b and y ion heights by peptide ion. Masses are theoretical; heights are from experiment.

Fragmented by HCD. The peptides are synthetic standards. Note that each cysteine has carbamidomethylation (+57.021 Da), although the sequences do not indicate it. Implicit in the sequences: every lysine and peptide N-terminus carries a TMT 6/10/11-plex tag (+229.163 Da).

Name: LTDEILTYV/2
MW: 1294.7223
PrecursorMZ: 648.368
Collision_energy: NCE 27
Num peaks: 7
118.09 15 y1
281.15 85 y2
382.20 19 y3
688.37 40 b4
801.46 100 b5
914.54 87 b6
1015.59 75 b7

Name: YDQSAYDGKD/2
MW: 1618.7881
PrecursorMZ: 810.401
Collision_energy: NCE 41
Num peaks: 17
393.23 22 b1
491.30 7 y2
508.26 100 b2
548.32 92 y3
636.32 32 b3
663.35 18 y4
723.35 37 b4
743.88 5 b9++
794.39 33 b5
826.41 16 y5
897.45 12 y6
957.45 15 b6
984.48 13 y7
1072.48 47 b7
1112.54 10 y8
1129.50 6 b8
1227.57 7 y9

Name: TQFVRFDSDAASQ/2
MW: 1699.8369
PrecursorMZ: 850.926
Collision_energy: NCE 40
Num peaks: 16
147.08 27 y1
234.11 22 y2
331.22 19 b1
459.28 33 b2
562.31 58 b7++
605.82 6 b8++
606.34 47 b3
663.34 100 b9++
698.86 17 b10++
705.41 28 b4
734.38 8 b11++
777.89 5 b12++
996.44 3 y9
1123.61 7 b7
1325.67 15 b9
1370.63 5 y12

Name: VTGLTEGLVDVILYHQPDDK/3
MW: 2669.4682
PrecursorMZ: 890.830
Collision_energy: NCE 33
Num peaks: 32
329.24 8 b1
376.28 23 y1
430.29 3 b2
484.75 17 y6++
487.31 3 b3
491.30 18 y2
566.29 5 y7++
600.39 9 b4
606.33 4 y3
622.83 5 y8++
679.37 3 y9++
701.44 6 b5
703.38 100 y4
728.90 5 y10++
830.48 9 b6
831.44 19 y5
887.50 22 b7
920.52 8 b15++
968.50 21 y6
984.55 18 b16++
1000.59 14 b8
1099.66 5 b9
1131.56 12 y7
1148.11 3 b19++
1171.63 3 y19++
1214.68 22 b10
1244.65 6 y8
1313.75 10 b11
1357.73 3 y9
1426.84 9 b12
1539.92 5 b13
1702.98 3 b14

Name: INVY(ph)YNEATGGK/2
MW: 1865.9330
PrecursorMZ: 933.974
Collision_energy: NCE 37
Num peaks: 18
343.25 88 b1
376.28 73 y1
433.30 24 y2
457.30 100 b2
490.32 66 y3
556.37 55 b3
591.37 55 y4
662.40 49 y5
791.45 24 y6
799.40 33 b4
905.49 33 y7
962.46 12 b5
1068.55 31 y8
1076.50 9 b6
1205.54 15 b7
1311.58 20 y9
1410.65 6 y10
1524.69 11 y11

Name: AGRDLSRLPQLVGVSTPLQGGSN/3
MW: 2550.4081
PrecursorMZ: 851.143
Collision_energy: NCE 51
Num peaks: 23
133.06 100 y1
220.09 28 y2
257.67 3 b3++
277.11 3 y3
301.21 21 b1
315.18 15 b4++
334.14 2 y4
358.23 10 b2
371.72 1 b5++
415.24 4 b6++
493.29 17 b7++
514.33 14 b3
549.83 2 b8++
598.36 23 b9++
629.36 18 b4
662.39 20 b10++
718.93 7 b11++
742.44 2 b5
768.46 8 b12++
796.98 14 b13++
829.47 7 b6
846.51 6 b14++
940.55 5 b16++

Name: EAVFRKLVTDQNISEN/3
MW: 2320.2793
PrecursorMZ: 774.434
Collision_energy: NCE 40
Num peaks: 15
133.06 84 y1
262.10 7 y2
349.14 7 y3
359.21 34 b1
416.75 5 b5++
430.25 23 b2
529.32 25 b3
595.38 7 b6++
651.92 14 b7++
676.39 9 b4
701.45 11 b8++
809.49 100 b10++
832.49 5 b5
873.52 23 b11++
930.54 66 b12++

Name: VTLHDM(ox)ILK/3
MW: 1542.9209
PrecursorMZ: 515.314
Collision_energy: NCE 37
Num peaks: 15
329.24 9 b1
340.72 23 b4++
376.28 60 y1
398.23 100 b5++
430.29 40 b2
471.75 29 b6++
489.36 83 y2
501.29 3 y6++
528.29 2 b7++
543.37 75 b3
602.44 26 y3
680.43 6 b4
749.48 3 y4
795.46 6 b5
864.51 5 y5